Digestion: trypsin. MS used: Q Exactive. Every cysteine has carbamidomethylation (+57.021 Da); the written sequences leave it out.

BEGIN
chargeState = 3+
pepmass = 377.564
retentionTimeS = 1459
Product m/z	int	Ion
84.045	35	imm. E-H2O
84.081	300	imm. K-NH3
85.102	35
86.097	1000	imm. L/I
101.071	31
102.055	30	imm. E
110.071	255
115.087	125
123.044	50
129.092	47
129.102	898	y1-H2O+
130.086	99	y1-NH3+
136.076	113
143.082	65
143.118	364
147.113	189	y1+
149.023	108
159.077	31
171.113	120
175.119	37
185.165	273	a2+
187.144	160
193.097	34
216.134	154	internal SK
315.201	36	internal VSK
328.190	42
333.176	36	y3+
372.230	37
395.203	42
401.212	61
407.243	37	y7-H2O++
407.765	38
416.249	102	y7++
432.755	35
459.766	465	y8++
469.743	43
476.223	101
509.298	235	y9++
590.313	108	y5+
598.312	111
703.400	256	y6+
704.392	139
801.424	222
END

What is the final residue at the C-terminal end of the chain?
Lysine (K)

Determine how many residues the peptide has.
10 residues.

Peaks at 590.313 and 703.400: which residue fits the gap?
They sit 113.087 apart, and that matches leucine or isoleucine (L/I) (residue mass 113.084).

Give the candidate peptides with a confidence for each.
{"IVSKIEKGEK": 0.99}